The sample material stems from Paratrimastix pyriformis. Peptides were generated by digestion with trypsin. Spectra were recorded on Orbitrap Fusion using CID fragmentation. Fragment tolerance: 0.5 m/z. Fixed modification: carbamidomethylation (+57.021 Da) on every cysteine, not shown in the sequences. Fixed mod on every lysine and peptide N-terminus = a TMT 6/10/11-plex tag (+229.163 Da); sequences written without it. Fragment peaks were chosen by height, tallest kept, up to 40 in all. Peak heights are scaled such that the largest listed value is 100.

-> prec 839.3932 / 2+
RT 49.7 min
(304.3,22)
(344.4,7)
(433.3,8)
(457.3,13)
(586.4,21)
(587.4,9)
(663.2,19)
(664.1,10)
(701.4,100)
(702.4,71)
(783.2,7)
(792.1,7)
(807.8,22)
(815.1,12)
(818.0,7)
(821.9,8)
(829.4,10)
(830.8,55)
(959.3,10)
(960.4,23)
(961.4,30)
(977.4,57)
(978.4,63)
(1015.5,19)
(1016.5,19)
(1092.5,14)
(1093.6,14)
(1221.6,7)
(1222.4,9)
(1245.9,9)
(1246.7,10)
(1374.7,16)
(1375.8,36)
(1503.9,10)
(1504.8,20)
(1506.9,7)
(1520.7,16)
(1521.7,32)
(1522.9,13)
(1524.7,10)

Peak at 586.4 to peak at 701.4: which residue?
Taking the difference yields 115.0, in agreement with aspartate (D), residue mass 115.0.

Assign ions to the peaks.
304.3: y2, 433.3: y3, 663.2: y5, 977.4: y8, 1092.5: y9, 1221.6: y10, 344.4: b2, 457.3: b3, 586.4: b4, 701.4: b5, 829.4: b6, 1015.5: b8, 1374.7: b11, 1503.9: b12, 959.3: y8-H2O, 960.4: y8-NH3, 830.8: prec-H2O++, 587.4: b4 iso1, 664.1: y5 iso1

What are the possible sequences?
{"GGLEDQGETEEER": "very strong"}

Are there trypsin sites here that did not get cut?
Missed sites: 0.

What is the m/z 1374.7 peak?
m/z 1374.7 represents b11, namely the first 11 residues (GGLEDQGETEE), charge 1+.

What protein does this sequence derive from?
Dedicator of cytokinesis protein 7 (PAPYR_8543, A0ABQ8UAH6), residues 1330 to 1342.

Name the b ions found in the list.
b2, b3, b4, b5, b6, b8, b11 and b12.